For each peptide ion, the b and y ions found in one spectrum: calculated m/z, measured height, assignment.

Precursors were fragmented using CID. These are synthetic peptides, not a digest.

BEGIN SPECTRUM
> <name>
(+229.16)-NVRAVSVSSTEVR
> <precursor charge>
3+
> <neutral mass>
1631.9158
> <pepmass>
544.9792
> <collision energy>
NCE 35
175.119 (3)(y1+) 274.187 (28)(y2+) 300.195 (3)(b3++) 385.248 (2)(b5++)
428.764 (1)(b6++) 443.282 (1)(b2+) 478.298 (1)(b7++) 504.278 (1)(y4+)
521.814 (2)(b8++) 565.330 (4)(b9++) 591.310 (2)(y5+) 615.854 (4)(b10++)
645.362 (1)(y12++) 678.342 (5)(y6+) 680.375 (100)(b11++) 729.909 (7)(b12++)
777.410 (1)(y7+) 864.442 (2)(y8+)
END SPECTRUM

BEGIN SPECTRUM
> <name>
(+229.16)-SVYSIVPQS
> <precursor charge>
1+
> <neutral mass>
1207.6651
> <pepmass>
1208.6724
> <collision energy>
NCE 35
416.271 (5)(b2+) 579.334 (9)(b3+) 666.366 (20)(b4+) 779.450 (45)(b5+)
878.518 (100)(b6+) 1103.630 (1)(b8+)
END SPECTRUM

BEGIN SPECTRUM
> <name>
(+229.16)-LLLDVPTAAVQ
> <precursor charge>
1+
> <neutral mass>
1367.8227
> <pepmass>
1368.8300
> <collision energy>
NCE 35
456.338 (7)(b2+) 569.422 (10)(b3+) 586.320 (3)(y6+) 684.449 (100)(b4+)
783.518 (97)(b5+) 880.570 (4)(b6+) 981.618 (9)(b7+) 1052.655 (29)(b8+)
1123.692 (43)(b9+) 1222.761 (52)(b10+)
END SPECTRUM

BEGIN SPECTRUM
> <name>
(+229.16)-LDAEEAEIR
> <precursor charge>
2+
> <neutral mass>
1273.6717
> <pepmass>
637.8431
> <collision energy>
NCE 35
288.203 (58)(y2+) 343.254 (7)(b1+) 417.246 (1)(y3+) 458.281 (42)(b2+)
488.283 (23)(y4+) 529.318 (5)(b3+) 617.325 (16)(y5+) 658.361 (18)(b4+)
746.368 (4)(y6+) 787.404 (35)(b5+) 817.405 (42)(y7+) 858.441 (18)(b6+)
932.432 (15)(y8+) 987.483 (100)(b7+) 1100.567 (11)(b8+)
END SPECTRUM

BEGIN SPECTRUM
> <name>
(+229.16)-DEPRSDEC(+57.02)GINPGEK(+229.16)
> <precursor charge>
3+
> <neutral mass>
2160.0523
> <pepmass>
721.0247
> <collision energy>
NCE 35
330.200 (7)(y4++) 345.197 (19)(b1+) 364.200 (3)(b4++) 376.276 (12)(y1+)
387.221 (1)(y5++) 465.230 (35)(b6++) 474.240 (38)(b2+) 505.318 (6)(y2+)
529.751 (9)(b7++) 562.340 (11)(y3+) 609.767 (4)(b8++) 638.277 (14)(b9++)
659.393 (56)(y4+) 694.819 (15)(b10++) 751.841 (63)(b11++) 773.435 (15)(y5+)
795.891 (1)(y12++) 800.367 (3)(b12++) 828.878 (5)(b13++) 844.417 (100)(y13++)
886.520 (2)(y6+) 893.399 (13)(b14++) 908.938 (16)(y14++) 929.453 (4)(b6+)
943.541 (3)(y7+) 1058.495 (1)(b7+) 1103.572 (5)(y8+) 1232.614 (9)(y9+)
1275.547 (2)(b9+) 1388.631 (3)(b10+) 1502.674 (4)(b11+)
END SPECTRUM

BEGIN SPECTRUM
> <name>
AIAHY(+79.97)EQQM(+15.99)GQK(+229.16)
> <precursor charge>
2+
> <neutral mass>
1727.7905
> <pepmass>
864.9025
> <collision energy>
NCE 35
376.276 (37)(y1+) 393.224 (19)(b4+) 482.758 (1)(y6++) 504.334 (4)(y2+)
511.211 (7)(b8++) 547.279 (1)(y7++) 561.356 (47)(y3+) 613.239 (12)(b10++)
636.254 (32)(b5+) 668.794 (12)(y8++) 708.391 (38)(y4+) 737.323 (100)(y9++)
765.297 (42)(b6+) 772.842 (80)(y10++) 829.384 (37)(y11++) 836.450 (43)(y5+)
893.355 (21)(b7+) 964.508 (22)(y6+) 1021.414 (25)(b8+) 1093.551 (45)(y7+)
1168.449 (12)(b9+) 1225.471 (8)(b10+) 1336.581 (33)(y8+) 1353.529 (16)(b11+)
1473.640 (2)(y9+)
END SPECTRUM